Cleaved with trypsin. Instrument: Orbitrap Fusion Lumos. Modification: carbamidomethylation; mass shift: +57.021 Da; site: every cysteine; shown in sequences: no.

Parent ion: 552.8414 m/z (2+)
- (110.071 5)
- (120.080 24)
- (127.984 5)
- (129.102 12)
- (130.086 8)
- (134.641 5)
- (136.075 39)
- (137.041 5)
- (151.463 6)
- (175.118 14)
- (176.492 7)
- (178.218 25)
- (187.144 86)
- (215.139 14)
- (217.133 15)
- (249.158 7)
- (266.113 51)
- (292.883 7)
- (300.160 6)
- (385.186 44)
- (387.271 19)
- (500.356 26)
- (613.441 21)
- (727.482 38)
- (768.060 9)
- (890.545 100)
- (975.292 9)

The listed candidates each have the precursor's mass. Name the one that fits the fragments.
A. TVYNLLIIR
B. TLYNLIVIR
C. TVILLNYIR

TLYNLIVIR, option B. Count the b and y ions that match: 1 for A, 7 for B and 1 for C.

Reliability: 99%
Peaks accounted for:
890.545,y7
187.144,a2
136.075,imm(Y)
727.482,y6
500.356,y4
613.441,y5
387.271,y3
175.118,y1
215.139,b2